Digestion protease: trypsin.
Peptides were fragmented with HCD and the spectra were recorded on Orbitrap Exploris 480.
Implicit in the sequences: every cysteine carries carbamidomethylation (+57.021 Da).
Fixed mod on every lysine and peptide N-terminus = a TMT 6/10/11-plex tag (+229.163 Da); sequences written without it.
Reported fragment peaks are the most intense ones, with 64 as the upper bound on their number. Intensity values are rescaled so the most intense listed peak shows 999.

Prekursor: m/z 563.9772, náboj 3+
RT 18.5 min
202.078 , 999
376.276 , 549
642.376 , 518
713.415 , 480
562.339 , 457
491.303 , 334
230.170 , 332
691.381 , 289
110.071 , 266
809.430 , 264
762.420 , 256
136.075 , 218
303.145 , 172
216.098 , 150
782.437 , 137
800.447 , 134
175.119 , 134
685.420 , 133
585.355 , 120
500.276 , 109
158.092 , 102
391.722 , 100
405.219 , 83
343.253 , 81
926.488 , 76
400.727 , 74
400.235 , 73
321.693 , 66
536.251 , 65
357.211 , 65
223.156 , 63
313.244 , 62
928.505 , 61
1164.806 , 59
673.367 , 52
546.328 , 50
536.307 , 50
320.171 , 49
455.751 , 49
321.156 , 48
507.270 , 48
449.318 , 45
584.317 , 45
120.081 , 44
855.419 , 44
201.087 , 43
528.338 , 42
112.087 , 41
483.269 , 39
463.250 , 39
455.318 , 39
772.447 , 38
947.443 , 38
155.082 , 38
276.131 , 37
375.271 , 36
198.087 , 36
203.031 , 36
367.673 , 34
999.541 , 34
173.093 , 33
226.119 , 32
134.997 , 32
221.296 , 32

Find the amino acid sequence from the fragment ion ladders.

The 3+ precursor at m/z 563.9772 corresponds to a neutral mass of 1688.910 Da.

y series read C-terminus first; origin at water plus a proton (19.018):
y1 376.276: +357.258 = K(+229.16)
y2 491.303: +115.027 = D
y3 562.339: +71.036 = A
y4 691.381: +129.042 = E
y5 762.420: +71.039 = A
Gap between the last y ion and the whole peptide (MH+): 927.50 = unidentified residues

b series (read from the N-terminus; start 1.007, a proton):
b1 343.253: +342.246 = L/I with the terminal +229.16
b(n) 528.338: +185.085 = a gap that may be A + N, or G + Q (this step gives no order)
b(n) 585.355: +57.017 = G
b(n) 642.376: +57.021 = G
b(n) 713.415: +71.039 = A
b(n) 800.447: +87.032 = S
b(n) 928.505: +128.058 = Q
b(n) 999.541: +71.036 = A

What the steps support is L<gap 185.085>GGASQAEADK; they leave the rest open. L = Leu or Ile.

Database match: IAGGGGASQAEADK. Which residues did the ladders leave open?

AGG weighs 185.080, for the gap of 185.085.
Its calculated mass is 1688.910 Da, and the precursor gives 1688.910.

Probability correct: 0.99
Peak labels:
* 173.09 = internal AE-CO
* 198.09 = internal SQ-H2O
* 201.09 = internal AE
* 216.10 = internal SQ
* 230.17 = whole tag
* 343.25 = b1
* 376.28 = y1
* 491.30 = y2
* 528.34 = b4
* 562.34 = y3
* 585.36 = b5
* 642.38 = b6
* 673.37 = y4-H2O
* 685.42 = a7
* 691.38 = y4
* 713.42 = b7
* 762.42 = y5
* 772.45 = a8
* 782.44 = b8-H2O
* 800.45 = b8
* 928.51 = b9
* 999.54 = b10